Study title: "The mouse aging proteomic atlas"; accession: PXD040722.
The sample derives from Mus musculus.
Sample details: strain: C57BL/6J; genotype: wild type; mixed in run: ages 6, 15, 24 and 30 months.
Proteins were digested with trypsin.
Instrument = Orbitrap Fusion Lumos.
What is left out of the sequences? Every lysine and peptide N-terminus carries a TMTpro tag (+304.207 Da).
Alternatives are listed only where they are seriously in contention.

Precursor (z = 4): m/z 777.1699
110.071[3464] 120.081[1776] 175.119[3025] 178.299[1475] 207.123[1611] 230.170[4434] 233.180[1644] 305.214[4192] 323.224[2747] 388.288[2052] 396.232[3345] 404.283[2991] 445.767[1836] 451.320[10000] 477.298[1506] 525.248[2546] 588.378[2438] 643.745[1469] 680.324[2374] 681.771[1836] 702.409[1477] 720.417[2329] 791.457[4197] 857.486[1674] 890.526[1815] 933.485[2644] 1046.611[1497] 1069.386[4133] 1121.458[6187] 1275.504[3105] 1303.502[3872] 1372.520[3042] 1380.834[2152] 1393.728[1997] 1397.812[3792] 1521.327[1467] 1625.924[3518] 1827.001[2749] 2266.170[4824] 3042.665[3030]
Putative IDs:
  SKELTTEIDSNIEQM(ox)SSHK	fairly high, 90%
Mods: oxidation on M15
Chemical formula: C113[13C]21H224N28[15N]6O46S
Monoisotopic mass: 3104.6481 Da
Mass error: +0.8 ppm
Intensity explained: 27%
Bond coverage: 6 of 18
From protein: Keratin, type I cytoskeletal 10 (Krt10, P02535)
Species: Mus musculus
Peak identities: 110.071 [imm(H)], 305.214 [cleaved tag], 451.320 [y1], 477.298 [b3++], 588.378 [y2], 1397.812 [b7], 1625.924 [b9], 1827.001 [b11]